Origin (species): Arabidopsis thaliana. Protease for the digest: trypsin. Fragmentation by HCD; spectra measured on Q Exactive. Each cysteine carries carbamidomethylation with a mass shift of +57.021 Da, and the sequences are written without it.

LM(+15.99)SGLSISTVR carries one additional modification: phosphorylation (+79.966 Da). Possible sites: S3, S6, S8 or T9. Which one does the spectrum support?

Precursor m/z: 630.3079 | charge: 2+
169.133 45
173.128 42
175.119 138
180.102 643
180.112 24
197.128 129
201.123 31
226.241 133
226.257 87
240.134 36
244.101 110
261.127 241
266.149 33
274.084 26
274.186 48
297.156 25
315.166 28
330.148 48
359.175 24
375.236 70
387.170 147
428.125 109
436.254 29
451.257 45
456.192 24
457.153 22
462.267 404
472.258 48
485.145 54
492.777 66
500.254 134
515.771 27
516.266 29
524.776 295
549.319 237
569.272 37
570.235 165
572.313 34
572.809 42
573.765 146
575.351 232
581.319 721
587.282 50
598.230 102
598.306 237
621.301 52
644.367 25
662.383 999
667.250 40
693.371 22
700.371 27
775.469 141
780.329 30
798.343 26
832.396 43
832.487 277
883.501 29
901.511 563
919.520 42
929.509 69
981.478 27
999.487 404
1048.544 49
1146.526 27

The modified residue is S3: LM(+15.99)S(+79.97)GLSISTVR. A fit to y6 at 662.383, y7 at 775.469 and y8 at 832.487 is obtained with S3 and not with S6. ion(s): y4 at 462.267, y6 at 662.383 and y8 at 832.487 | fits: S3 | does not fit: S8. y4 at 462.267, y6 at 662.383 and y8 at 832.487 will fit S3 but will not fit T9.

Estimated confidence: high, 99%
Peak assignments: {"y6": 662.383, "prec-H3PO4++": 581.319, "y9-H3PO4": 901.511, "y4": 462.267, "y9": 999.487, "y10-H3PO4++": 524.776, "y8": 832.487, "b2": 261.127, "prec-CH4SO++": 598.306, "y5": 575.351, "a5": 570.235, "b4-H3PO4": 387.170, "y10++": 573.765, "y7": 775.469, "y1": 175.119, "b2-CH4SO": 197.128, "b3": 428.125, "b5": 598.230, "y3": 375.236, "b4": 485.145, "prec-H2O++": 621.301, "b6-H3PO4": 587.282, "y10-H3PO4": 1048.544, "b3-H3PO4": 330.148, "y2": 274.186, "y9-H3PO4++": 451.257, "int LS-CO": 173.128, "b6-H2O": 667.250, "int LS": 201.123, "b7-H2O": 780.329, "b7-H3PO4": 700.371, "y9-H2O": 981.478, "y10": 1146.526, "b7": 798.343, "y6-H2O": 644.367, "a4": 457.153}